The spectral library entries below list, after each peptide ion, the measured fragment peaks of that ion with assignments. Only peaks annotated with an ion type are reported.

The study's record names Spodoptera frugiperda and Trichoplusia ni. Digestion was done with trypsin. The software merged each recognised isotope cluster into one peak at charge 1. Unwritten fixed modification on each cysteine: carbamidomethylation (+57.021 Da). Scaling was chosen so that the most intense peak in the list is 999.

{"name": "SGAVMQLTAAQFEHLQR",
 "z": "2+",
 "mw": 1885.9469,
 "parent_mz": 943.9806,
 "msms": [[216.0983, 314, "b3"], [260.1058, 61, "MQ internal"], [287.1714, 103, "a4"], [315.1667, 295, "b4"], [553.3237, 127, "y4"], [574.2693, 70, "b6"], [682.3574, 73, "y5"], [957.5048, 103, "y7"], [1028.5193, 332, "y8"], [1099.5592, 458, "y9"], [1200.6169, 999, "y10"], [1313.6947, 719, "y11"], [1441.7581, 528, "y12"], [1572.7898, 201, "y13"]]}
Conf.: 99%

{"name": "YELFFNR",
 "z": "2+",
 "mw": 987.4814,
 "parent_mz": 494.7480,
 "msms": [[120.0809, 43, "imm(F)"], [136.0759, 557, "imm(Y)"], [175.1192, 61, "y1"], [233.1652, 43, "LF-28 internal"], [261.1595, 25, "LF internal"], [265.1186, 512, "a2"], [272.1353, 42, "y2-17"], [289.1621, 45, "y2"], [293.1136, 349, "b2"], [406.1972, 24, "b3"], [419.2041, 34, "y3-17"], [436.2306, 198, "y3"], [566.2723, 27, "y4-17"], [583.2993, 467, "y4"], [679.3588, 23, "y5-17"], [696.3835, 999, "y5"], [807.4093, 80, "y6-18"], [825.4263, 309, "y6"]]}
Conf.: 99%

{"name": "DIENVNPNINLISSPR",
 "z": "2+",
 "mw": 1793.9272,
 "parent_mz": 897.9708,
 "msms": [[186.1234, 58, "NV-28 internal"], [201.1240, 370, "a2"], [214.1197, 42, "NV internal"], [229.1193, 212, "b2"], [358.1644, 65, "b3"], [359.2049, 58, "y3"], [446.2361, 97, "y4"], [472.2052, 105, "b4"], [559.3201, 81, "y5"], [571.2770, 88, "b5"], [672.3971, 92, "y6"], [786.4450, 85, "y7"], [1013.5733, 66, "y9"], [1110.6339, 999, "y10"], [1207.6396, 60, "y11-17"], [1224.6725, 734, "y11"], [1323.7632, 73, "y12"]]}
Conf.: 99%